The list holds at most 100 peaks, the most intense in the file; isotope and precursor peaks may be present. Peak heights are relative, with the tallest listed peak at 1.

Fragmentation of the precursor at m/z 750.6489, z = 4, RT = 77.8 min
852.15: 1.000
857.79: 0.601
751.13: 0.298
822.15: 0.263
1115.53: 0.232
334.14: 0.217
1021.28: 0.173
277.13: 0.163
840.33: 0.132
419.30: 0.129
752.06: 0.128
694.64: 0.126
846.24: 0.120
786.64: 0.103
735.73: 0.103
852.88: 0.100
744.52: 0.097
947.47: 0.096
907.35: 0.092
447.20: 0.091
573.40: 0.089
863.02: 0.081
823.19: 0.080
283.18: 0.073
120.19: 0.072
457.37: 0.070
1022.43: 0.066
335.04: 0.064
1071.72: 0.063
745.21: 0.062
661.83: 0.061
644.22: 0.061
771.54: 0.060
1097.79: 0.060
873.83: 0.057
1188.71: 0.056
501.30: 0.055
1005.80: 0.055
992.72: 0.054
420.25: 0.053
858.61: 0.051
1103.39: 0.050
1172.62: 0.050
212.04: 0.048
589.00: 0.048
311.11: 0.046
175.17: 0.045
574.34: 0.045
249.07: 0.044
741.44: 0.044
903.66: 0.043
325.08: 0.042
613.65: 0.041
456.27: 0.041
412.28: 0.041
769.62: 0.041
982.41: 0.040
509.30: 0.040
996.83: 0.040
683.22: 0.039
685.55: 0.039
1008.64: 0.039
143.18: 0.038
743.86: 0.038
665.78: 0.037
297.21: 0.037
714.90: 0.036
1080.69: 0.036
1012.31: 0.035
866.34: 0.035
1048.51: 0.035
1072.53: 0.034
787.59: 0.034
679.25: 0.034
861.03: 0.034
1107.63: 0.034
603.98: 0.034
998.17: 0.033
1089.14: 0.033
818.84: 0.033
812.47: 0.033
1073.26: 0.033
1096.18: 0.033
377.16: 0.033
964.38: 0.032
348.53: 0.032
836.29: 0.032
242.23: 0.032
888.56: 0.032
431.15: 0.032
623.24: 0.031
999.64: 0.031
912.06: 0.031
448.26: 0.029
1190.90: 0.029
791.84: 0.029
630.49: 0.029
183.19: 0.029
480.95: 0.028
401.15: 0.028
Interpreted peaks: y1 +R at 175.17; y12++ at 694.64; y14++ +AL at 786.64; y15++ +A at 822.15; y16++ +A at 857.79; y17++ +V at 907.35; y20++ +GGN at 1021.28; y21++ +T at 1071.72; y22++ +S at 1115.53; y26+++ at 852.15; b2 +FE at 277.13; b3 +G at 334.14; b4 +I at 447.20; b8 at 771.54; b9-H2O at 840.33; a4 at 419.30; y10++ or a6 at 573.40; b4 isotope at 448.26
First choice: FEGIPGGISTGGNVAAALELAGRPEFQGKR, 99%
Modified residues: none
Molecular formula: C132H211N39O41
Calculated monoisotopic mass: 2998.5625 Da
Mass error: +1.3 ppm
Cleavages seen: 12 of 29
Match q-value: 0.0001
Neutral mass: 2998.566 Da
Residues the ladder does not order: F1-E2, P5-I8, G11-N13, A17-L18, E19-K29

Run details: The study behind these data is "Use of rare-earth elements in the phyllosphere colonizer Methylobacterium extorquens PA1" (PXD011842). Organism(s): Methylorubrum extorquens PA1. Experimental condition: strain: PA1; material: bacterial cells. The protease used was trypsin. Fragmentation: HCD; instrument: Orbitrap Fusion. Expect fragment mass errors of up to 0.5 m/z.